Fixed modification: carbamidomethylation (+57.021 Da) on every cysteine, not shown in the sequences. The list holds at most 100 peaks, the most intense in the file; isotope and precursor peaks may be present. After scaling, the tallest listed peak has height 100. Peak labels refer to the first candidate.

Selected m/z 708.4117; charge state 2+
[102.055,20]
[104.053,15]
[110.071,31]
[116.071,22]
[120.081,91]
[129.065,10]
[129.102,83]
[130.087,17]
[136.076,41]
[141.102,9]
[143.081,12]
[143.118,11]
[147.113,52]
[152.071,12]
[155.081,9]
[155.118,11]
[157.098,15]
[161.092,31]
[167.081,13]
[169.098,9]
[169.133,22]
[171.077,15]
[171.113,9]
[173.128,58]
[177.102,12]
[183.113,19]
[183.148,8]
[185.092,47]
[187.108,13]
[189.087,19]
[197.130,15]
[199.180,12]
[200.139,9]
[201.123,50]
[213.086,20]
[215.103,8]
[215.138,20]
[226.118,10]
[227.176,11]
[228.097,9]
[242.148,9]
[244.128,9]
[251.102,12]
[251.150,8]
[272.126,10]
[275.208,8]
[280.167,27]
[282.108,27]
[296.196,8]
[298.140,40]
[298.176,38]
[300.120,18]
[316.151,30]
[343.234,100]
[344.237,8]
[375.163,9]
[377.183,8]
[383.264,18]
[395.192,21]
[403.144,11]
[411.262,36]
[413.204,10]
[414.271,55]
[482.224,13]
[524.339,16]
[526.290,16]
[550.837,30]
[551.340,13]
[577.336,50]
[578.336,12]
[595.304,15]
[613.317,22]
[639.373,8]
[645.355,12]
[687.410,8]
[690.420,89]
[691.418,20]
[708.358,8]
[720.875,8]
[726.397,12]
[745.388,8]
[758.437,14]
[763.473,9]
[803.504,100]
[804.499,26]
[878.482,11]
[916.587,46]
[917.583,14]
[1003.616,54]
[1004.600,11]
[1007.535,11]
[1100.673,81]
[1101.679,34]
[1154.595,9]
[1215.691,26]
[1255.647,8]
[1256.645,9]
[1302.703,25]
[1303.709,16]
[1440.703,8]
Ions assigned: 147.113 y1 +K, 343.234 y3 +PV, 414.271 y4 +A, 577.336 y5 +Y, 690.420 y6 +I, 803.504 y7 +I, 916.587 y8 +L, 1003.616 y9 +S, 1100.673 y10 +P, 550.837 y10++, 1215.691 y11 +D, 201.123 b2 +LS, 316.151 b3 +D, 413.204 b4 +P, 613.317 b6 +SL, 726.397 b7 +I, 129.102 y1-H2O, 130.087 y1-NH3, 183.113 b2-H2O, 298.140 b3-H2O, 395.192 b4-H2O, 482.224 b5-H2O, 595.304 b6-H2O, 173.128 a2, 141.102 int(AP-CO), 157.098 int(PS-CO), 167.081 int(PS-H2O), 169.098 int(AP), 169.133 int(PV-CO), 185.092 int(PS), 197.130 int(PV), 199.180 int(LI-CO), 213.086 int(DP), 227.176 int(LI), 280.167 int(PSL-H2O), 282.108 int(SDP-H2O), 298.176 int(PSL), 300.120 int(SDP), 411.262 int(PSLI), 687.410 int(PSLIIY), 136.076 Imm-Y, 344.237 y3 iso1, 551.340 y10++ iso1, 578.336 y5 iso1, 691.418 y6 iso1, 917.583 y8 iso1, 1101.679 y10 iso1
Suggested sequence: LSDPSLIIYAPVK
Probability correct: 0.99
PTMs: none; Mass error: +1.2 ppm; Explained intensity: 67%; Backbone bonds with an ion: 10 of 12; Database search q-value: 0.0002; Source protein: IMP cyclohydrolase-like protein (ANACAC_02684, B0MGH1); Position in protein: 66-78; Organism: Anaerostipes caccae; Observed mass: 1414.809 Da; Residues the ladder does not order: L1-S2, P11-V12

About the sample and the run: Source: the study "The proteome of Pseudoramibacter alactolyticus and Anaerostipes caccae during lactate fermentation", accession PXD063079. Organisms in this study: Anaerostipes caccae and Pseudoramibacter alactolyticus. Sample conditions: material: cells; time: mid-exponential phase. Peptides were produced with trypsin as the protease. Run on Q Exactive, fragmented with HCD.